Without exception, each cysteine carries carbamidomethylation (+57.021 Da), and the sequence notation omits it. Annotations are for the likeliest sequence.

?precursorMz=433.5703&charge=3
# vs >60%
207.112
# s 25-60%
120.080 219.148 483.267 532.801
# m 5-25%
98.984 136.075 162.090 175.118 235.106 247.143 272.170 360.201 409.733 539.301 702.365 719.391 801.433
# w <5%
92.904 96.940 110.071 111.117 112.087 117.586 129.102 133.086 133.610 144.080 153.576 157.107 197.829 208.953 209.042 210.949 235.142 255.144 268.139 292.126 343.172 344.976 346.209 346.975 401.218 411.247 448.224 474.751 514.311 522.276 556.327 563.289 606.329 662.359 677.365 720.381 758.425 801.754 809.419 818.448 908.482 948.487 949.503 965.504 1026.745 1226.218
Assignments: y1 +R = 175.118; y2 +P = 272.170; y4 +QR = 556.327; y5 +Y = 719.391; y5++ = 360.201; y6++ +V = 409.733; y7++ +F = 483.267; y8++ +V = 532.801; y9++ +F = 606.329; b2 +SF = 235.106; y1-H2O = 157.107; y2-NH3 = 255.144; y3-NH3 = 411.247; y4-NH3 = 539.301; y5-NH3 = 702.365; y6-NH3 = 801.433; y6-NH3++ = 401.218; y7-NH3++ = 474.751; a2 = 207.112; int FV-CO = 219.148; int FV = 247.143; int YQ = 292.126; int VFV = 346.209; imm(R-NH3) = 112.087; imm(F) = 120.080; imm(Y) = 136.075
Proposed peptides:
* SFVFVYQRPR (0.99)
Modified residues: none
Molecular formula: C62H91N17O14
Precursor error: -3.1 ppm
Cleavages seen: 8 of 9
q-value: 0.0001
Protein match: Molybdopterin molybdenumtransferase (moeA, A0A0K2GGH8)
Neutral mass: 1297.689 Da

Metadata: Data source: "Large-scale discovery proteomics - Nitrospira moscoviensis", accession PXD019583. The sample comes from Nitrospira moscoviensis. Conditions of this sample: run type: fraction series; strain: M-1; genome: NZ_CP011801.1; material: cells; medium: NOB mineral salts medium with nitrite; setting: membrane bioreactor, steady state; extract: soluble protein fraction, high pH reversed-phase fractionated; fraction: high pH fraction 7. Digestion of the proteins employed trypsin. Recorded on Q Exactive.